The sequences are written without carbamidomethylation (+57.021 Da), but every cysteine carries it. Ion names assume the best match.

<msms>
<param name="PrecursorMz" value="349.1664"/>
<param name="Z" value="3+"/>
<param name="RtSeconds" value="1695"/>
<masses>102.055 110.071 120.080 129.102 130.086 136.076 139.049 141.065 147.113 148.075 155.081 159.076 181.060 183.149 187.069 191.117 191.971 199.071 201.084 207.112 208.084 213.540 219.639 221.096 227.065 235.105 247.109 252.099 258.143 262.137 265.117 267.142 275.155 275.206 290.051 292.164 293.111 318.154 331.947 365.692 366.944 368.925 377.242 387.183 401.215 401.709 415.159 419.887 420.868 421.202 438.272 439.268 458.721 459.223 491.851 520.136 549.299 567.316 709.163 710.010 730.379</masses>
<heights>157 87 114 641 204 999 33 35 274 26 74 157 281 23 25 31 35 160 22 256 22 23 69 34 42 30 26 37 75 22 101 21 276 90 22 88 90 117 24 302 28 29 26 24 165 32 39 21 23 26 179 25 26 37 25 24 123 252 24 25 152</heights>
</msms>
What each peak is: 136.076 immonium Y; 129.102 y1-H2O; 365.692 y5++; 275.155 y4-H2O++; 147.113 y1; 567.316 y4; 130.086 y1-NH3; 438.272 y3; 401.215 y6++; 159.076 int DA-CO; 102.055 a1; 730.379 y5; 549.299 y4-H2O; 265.117 int YE-CO; 293.111 int YE; 275.206 y2; 292.164 int YK; 219.639 y3++; 227.065 b2-H2O; 458.721 y7++; 187.069 int DA
Leading candidate: EDAYEYKK (99%)
Calculated monoisotopic mass: 1044.4764 Da
Bonds covered: 7 of 7
From protein: U3 small nucleolar ribonucleoprotein protein MPP10 (MPHOSPH10, O00566)
Residues: 449-456
Observed mass: 1044.477 Da

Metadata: Origin (species): Homo sapiens. Recorded for this sample: material: colorectal tissue, microdissected cells (FFPE); clinical group: adenoma. Protease used: trypsin. Precursors were fragmented using HCD.